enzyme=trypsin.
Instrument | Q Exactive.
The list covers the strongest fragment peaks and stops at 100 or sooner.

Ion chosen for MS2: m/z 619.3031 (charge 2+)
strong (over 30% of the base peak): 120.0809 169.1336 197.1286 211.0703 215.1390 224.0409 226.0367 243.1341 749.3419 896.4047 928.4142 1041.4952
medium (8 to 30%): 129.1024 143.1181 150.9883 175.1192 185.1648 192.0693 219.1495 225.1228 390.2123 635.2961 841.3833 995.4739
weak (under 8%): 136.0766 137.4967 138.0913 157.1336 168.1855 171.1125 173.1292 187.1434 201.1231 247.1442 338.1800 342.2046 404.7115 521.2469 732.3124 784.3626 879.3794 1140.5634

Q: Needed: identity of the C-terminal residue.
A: R, that is, arginine.

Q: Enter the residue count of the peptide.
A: A total of 10 residues.

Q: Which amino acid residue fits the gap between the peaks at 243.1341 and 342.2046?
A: The interval measures 99.0705 and matches valine (V), residue mass 99.0684.

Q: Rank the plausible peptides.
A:
1) EIVFNNMSQR | 0.99

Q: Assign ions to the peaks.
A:
ion	m/z
y1 +R	175.1192
y3 +SQ	390.2123
y4 +M	521.2469
y5 +N	635.2961
y6 +N	749.3419
y7 +F	896.4047
y8 +V	995.4739
b2 +EI	243.1341
b3 +V	342.2046
y6-NH3	732.3124
y7-NH3	879.3794
b2-H2O	225.1228
a2	215.1390
Imm-F	120.0809

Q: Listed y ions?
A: y1, y3, y4, y5, y6, y7 and y8.

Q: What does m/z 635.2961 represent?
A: m/z 635.2961 is labelled y5, which refers to the last 5 residues (NMSQR), charge 1+.

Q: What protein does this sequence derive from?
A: Flagellar motor switch protein FliG (fliG, P23448), residues 277 to 286.

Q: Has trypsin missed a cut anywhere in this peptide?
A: None were missed.